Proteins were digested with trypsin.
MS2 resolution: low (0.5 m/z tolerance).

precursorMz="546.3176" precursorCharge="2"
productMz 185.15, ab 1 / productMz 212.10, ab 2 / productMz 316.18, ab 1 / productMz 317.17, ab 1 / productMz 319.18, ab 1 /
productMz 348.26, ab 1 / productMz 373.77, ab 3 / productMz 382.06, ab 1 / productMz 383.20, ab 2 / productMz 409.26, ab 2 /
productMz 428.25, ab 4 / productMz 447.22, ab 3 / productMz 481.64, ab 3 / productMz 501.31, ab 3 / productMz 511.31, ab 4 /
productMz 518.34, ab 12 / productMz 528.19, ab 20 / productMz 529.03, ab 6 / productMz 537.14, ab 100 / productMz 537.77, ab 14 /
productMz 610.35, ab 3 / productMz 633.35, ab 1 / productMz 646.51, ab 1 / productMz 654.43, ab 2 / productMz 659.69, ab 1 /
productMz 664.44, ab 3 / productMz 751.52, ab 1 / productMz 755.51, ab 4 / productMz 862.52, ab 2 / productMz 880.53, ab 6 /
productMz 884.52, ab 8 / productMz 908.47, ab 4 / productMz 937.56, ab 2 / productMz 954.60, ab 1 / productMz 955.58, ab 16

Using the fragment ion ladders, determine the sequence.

A precursor at m/z 546.3176 with charge 2+ means a neutral mass of 1090.621 Da.

From a start of water plus a proton (19.018), the y ions read from the C-terminal end:
y ion 212.10: +193.08 = a gap (residues unknown)
y ion 428.25: +216.15 = a gap (could be D + T, or E + S, in either order)
y ion 654.43: +226.18 = a gap (could be E + P, or L/I + L/I, in either order)
y ion 755.51: +101.08 = T
y ion 884.52: +129.01 = E
y ion 955.58: +71.06 = A
Remainder from the last y ion to MH+: 136.05 = a gap (residues unknown)

b ladder from the N-terminus, baseline proton = 1.007:
b ion 664.44: +663.43 = a gap (residues unknown)
b ion 751.52: +87.08 = S
b ion 880.53: +129.01 = E
Last b -> MH+ - H2O (whole peptide): 193.09 = a gap (residues unknown)

Putting the steps together: <gap 136.05>AET<gap 226.18>SE<gap 193.08>. This is not a full sequence.

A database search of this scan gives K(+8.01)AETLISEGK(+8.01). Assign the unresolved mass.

K(+8.01) accounts for the 136.05 gap (calc. 136.109).
LI accounts for the 226.18 gap (calc. 226.168).
GK(+8.01) accounts for the 193.08 gap (calc. 193.131).
The whole peptide comes to 1090.620 Da, against 1090.621 measured.

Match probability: 0.99
Ion assignments: 537.14 precursor-H2O(2+), 955.58 y9, 884.52 y8, 880.53 b8, 428.25 y4, 755.51 y7, 664.44 b6, 862.52 b8-H2O, 212.10 y2, 654.43 y6, 319.18 b3-H2O, 751.52 b7